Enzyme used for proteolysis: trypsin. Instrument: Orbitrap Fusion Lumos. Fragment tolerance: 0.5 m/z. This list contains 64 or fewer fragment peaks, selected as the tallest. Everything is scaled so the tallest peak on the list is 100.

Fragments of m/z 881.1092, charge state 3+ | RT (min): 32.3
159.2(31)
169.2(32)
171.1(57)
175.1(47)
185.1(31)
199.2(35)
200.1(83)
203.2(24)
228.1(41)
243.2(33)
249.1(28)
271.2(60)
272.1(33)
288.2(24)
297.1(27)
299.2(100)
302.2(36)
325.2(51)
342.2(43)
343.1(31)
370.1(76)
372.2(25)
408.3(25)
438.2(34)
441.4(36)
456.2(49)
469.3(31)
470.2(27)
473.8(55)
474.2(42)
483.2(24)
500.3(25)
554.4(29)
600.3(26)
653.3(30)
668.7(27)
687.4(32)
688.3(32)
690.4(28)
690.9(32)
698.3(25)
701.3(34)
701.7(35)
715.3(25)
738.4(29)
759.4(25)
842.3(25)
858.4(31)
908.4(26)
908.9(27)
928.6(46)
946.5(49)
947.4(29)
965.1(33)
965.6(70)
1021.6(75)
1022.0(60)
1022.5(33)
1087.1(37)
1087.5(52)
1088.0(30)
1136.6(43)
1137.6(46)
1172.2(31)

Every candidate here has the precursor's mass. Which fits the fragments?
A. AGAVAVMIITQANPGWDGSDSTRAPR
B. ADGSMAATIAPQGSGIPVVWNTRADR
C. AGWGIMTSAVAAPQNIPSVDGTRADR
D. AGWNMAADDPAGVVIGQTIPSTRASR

AGAVAVMIITQANPGWDGSDSTRAPR, candidate A. Looking at matched b and y ions, we get 19 for A, 1 for B, 3 for C and 1 for D.

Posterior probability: 99%
Peak annotations:
175.1 y1
687.4 y6
946.5 y9
701.7 y13 2+
908.9 y17 2+
965.1 y18 2+
1087.5 y20 2+
1136.6 y21 2+
1172.2 y22 2+
200.1 b3
299.2 b4
370.1 b5
469.3 b6
698.3 b15 2+
325.2 y3-H2O
500.3 y14-H2O 3+ or y14-NH3 3+
600.3 b7 or y5
1021.6 y19 2+ or b21 2+
159.2 W immonium
947.4 y9 iso1